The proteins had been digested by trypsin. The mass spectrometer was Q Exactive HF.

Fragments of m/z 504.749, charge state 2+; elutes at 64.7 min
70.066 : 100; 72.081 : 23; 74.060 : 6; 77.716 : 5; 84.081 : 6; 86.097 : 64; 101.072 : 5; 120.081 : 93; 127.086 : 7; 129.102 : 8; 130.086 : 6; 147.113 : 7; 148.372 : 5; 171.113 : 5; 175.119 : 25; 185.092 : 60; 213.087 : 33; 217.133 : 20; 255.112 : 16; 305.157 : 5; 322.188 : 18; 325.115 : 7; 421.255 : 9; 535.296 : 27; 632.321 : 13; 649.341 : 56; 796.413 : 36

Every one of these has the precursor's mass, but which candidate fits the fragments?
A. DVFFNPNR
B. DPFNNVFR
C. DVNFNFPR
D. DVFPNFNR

The answer is B, DPFNNVFR. Number of matched b and y ions: 1 for A, 7 for B, 1 for C and 1 for D.

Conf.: near certain
Assigned peaks: 175.119: y1 | 322.188: y2 | 421.255: y3 | 535.296: y4 | 649.341: y5 | 796.413: y6 | 213.087: b2 | 305.157: y2-17 | 185.092: a2 | 70.066: imm P | 72.081: imm V | 120.081: imm F